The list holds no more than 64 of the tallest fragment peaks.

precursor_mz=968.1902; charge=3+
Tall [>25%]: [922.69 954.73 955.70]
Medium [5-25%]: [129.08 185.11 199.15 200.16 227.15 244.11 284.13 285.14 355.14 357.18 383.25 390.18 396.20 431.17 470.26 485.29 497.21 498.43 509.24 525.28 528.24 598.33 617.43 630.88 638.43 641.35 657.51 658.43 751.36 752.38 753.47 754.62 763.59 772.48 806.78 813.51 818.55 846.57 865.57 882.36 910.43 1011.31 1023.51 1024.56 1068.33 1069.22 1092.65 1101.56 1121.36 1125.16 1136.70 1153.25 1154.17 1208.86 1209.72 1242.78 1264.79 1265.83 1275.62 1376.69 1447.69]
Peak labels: y3 +HM[+15.9949]K at 431.17, y7 at 910.43, y8 +I at 1023.51, y9 +I at 1136.70, y10 +Q at 1264.79, y12^2 +NF at 763.59, y16^2 at 954.73, y17^2 +I at 1011.31, y18^2 +N at 1068.33, y20^2 +GL at 1153.25, b2 +LL at 227.15, b3 +Q at 355.14, b4 +D at 470.26, b5 +Q at 598.33, b8 +GLN at 882.36, b10 +IP at 1092.65, y1-H2O at 129.08, b7-NH3 at 751.36, a2 at 199.15, b12-H2O^2 or y16-H2O^3 at 630.88, y8 iso1 at 1024.56, y10 iso1 at 1265.83
Proposed peptide: LLQDQGLNIPSVVNFQIISTYKHM[+15.9949]K, 99%
Chemical formula: C131H212N34O38S
Theoretical neutral mass: 2901.5422 Da
Precursor mass error: +2.2 ppm
Backbone bonds with an ion: 14 of 24
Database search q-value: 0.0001
Protein match: Zinc finger CCCH-type antiviral protein 1-like (ZC3HAV1L, Q96H79)
Precursor neutral mass: 2901.549 Da
Residues whose order the peaks leave open: G6-L7, S11-V13, N14-F15, S19-K22, H23-K25

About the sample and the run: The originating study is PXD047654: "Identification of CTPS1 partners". The biological source of the sample is Homo sapiens. The sample: strain: HEK293T; material: cells; extract: GFP-Trap immunoprecipitate, on-bead tryptic digest. Enzyme used for proteolysis: trypsin. Instrument: Orbitrap Fusion, HCD. Fragments were measured at unit resolution, so match them within 0.5 m/z.